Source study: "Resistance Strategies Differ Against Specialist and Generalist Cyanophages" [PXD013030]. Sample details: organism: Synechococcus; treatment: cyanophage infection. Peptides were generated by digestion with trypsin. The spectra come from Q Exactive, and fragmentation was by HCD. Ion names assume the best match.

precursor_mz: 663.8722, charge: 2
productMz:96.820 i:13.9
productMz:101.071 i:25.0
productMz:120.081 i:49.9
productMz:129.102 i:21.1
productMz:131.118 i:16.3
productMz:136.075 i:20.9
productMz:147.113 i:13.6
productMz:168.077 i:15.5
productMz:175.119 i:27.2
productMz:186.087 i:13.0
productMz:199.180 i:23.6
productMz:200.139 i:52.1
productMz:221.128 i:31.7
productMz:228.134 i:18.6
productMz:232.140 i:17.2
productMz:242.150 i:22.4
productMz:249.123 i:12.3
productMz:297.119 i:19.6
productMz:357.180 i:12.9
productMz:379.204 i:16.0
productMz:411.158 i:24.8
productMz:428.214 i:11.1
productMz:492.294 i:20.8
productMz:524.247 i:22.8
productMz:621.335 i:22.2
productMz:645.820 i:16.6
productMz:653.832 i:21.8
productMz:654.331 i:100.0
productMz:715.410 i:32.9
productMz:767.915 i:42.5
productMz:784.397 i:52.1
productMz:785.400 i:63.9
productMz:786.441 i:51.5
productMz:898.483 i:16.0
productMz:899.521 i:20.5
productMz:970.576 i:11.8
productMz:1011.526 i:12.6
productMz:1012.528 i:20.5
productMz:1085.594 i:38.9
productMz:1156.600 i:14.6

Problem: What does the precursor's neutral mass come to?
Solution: The neutral mass is 1325.730 Da, from (m/z − 1.00728) × 2.

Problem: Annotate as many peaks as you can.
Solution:
175.119 y1
715.410 y7
786.441 y8
899.521 y9
970.576 y10
1085.594 y11
242.150 b2
357.180 b3
428.214 b4
101.071 imm. Q

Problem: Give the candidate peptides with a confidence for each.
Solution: LQDALAGLEAVAR
Est. probability: 99%
Probably co-isolated: QGQNIYELFGR, 2+, precursor 662.84. Ions: b2 186.087, y2 232.140, y4 492.294, y5 621.335, y6 784.397, y8 1011.526